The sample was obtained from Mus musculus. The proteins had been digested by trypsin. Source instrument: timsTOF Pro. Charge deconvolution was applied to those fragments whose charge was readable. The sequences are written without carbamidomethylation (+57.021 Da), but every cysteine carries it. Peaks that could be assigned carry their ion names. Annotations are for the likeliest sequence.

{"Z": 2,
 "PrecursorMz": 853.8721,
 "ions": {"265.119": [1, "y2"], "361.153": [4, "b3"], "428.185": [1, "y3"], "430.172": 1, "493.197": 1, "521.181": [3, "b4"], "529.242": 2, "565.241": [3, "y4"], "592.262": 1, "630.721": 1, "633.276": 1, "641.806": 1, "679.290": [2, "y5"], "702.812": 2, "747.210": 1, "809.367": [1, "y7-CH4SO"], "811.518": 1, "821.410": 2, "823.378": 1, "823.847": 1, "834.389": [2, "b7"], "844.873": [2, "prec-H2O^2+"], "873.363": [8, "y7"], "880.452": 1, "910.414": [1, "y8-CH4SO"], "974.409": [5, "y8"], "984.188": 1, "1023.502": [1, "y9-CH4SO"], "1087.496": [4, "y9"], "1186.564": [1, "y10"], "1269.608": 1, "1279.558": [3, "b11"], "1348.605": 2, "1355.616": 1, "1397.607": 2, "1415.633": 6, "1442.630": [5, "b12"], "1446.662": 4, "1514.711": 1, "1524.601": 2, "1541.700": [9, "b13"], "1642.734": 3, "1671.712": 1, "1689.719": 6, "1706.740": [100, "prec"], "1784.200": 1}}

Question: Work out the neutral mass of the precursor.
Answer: In daltons, 1705.730, from (m/z − 1.00728) × 2.

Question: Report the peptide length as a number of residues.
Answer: Its length is 14 residues.

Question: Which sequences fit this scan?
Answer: TCVCVLTGHNHYVM(ox) [firm]